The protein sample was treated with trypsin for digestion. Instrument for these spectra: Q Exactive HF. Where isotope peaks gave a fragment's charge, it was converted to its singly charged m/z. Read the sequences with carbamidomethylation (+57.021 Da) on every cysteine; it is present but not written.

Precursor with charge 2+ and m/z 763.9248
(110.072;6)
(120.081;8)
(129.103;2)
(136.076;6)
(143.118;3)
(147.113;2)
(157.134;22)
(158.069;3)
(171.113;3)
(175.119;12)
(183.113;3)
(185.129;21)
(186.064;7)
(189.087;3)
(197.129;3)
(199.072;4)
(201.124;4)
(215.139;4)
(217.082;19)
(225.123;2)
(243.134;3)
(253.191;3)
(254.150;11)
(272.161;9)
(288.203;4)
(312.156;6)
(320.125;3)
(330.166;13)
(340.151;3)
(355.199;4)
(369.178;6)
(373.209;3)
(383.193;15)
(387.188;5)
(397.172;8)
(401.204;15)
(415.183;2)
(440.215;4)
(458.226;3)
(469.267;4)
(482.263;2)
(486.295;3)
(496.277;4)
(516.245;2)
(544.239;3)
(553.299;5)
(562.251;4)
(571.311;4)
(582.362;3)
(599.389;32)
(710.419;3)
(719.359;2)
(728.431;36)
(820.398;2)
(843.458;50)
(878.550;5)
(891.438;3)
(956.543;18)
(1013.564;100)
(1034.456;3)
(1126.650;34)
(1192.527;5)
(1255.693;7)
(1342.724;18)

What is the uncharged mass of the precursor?
First m/z − 1.00728, then × 2: 1525.835 Da.

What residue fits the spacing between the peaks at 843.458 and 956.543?
Delta = 113.085; match: leucine or isoleucine (L/I) (residue mass 113.084).

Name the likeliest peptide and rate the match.
#1 ALSELGIDEPTLLR, secure

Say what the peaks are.
y1 175.12 | y2 288.20 | y5 599.39 | y6 728.43 | y7 843.46 | y8 956.54 | y9 1013.56 | y10 1126.65 | y11 1255.69 | y12 1342.72 | b2 185.13 | b3 272.16 | b4 401.20 | b6 571.31 | y5-NH3 582.36 | y6-H2O 710.42 | b3-H2O 254.15 | b4-H2O 383.19 | b5-H2O 496.28 | b6-H2O 553.30 | a2 157.13 | a4 373.21 | int LG-CO 143.12 | int LG 171.11 | int LS-H2O 183.11 | int SE-CO 189.09 | int TL-H2O 197.13 | int SE-H2O 199.07 | int LS 201.12 | int TL 215.14 | int SE 217.08 | int EL-H2O 225.12 | int EL 243.13 | int LSE-H2O 312.16 | int LSE 330.17 | int SELG 387.19 | int GIDE 415.18

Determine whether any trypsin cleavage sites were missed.
No, none.

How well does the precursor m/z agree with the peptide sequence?
By calculation the m/z is 763.9249, which means an error of -0.1 ppm.